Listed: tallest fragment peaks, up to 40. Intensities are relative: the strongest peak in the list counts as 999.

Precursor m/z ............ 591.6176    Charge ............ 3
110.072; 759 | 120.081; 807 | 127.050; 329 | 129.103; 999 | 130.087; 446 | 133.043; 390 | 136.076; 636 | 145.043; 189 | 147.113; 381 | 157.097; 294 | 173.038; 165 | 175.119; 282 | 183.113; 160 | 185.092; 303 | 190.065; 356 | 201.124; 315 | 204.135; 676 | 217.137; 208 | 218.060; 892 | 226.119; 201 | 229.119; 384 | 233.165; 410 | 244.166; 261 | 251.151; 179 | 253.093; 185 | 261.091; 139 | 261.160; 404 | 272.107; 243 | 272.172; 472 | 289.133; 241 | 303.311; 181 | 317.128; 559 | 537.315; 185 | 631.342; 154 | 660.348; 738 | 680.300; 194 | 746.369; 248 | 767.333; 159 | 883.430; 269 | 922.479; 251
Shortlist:
#1 C(+57.02)GVEMLSLHDAENIGK | 0.90
PTMs: carbamidomethylation on C1
Elemental formula: C73H121N21O26S2
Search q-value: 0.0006
Neutral mass: 1771.831 Da
Order taken from the database: C1-G2, E4-L8, A11-I14
Ion assignments: 129.103 [y1-H2O], 218.060 [b2], 110.072 [immonium H], 204.135 [y2], 317.128 [b3], 130.087 [y1-NH3], 133.043 [a1], 147.113 [y1], 190.065 [a2], 883.430 [y8], 746.369 [y7], 289.133 [a3], 631.342 [y6]

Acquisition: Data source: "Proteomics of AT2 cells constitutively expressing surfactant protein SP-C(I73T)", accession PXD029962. In terms of species, the sample is from Mus musculus. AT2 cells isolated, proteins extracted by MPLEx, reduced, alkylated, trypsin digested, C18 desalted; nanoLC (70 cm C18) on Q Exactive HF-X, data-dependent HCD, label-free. Sample details: strain: C57BL/6J; material: isolated lung alveolar type 2 cells; genotype: Sftpc I73T knock-in (I73T/CreERT). The proteins had been digested by trypsin. Fragmentation was carried out by HCD.